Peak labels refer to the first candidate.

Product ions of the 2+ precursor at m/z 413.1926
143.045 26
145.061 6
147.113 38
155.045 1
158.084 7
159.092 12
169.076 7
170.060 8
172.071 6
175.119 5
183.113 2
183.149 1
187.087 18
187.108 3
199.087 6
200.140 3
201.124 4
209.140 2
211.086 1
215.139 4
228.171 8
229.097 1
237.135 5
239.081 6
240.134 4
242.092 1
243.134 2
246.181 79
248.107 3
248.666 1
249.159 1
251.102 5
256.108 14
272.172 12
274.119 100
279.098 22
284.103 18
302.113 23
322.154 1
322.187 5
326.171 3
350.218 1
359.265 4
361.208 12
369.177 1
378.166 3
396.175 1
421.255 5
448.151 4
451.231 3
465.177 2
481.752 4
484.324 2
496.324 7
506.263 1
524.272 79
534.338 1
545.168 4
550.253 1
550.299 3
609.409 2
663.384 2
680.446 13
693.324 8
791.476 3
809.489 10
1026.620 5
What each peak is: nothing assigned
Top candidate: unassigned
Precursor neutral mass: 824.371 Da

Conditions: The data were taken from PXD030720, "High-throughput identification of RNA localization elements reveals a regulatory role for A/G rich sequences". Organism: Mus musculus. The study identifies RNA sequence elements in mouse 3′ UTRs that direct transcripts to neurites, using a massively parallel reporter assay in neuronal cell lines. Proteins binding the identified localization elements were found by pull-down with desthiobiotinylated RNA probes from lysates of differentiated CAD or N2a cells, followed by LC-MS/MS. Experimental condition: material: RNA pull-down eluate from differentiated neuronal cell lysate; extract: desthiobiotinylated RNA affinity purification. Protease used: trypsin. The peptides were measured on Q Exactive HF. Note that fragments of known charge are reported as if singly charged.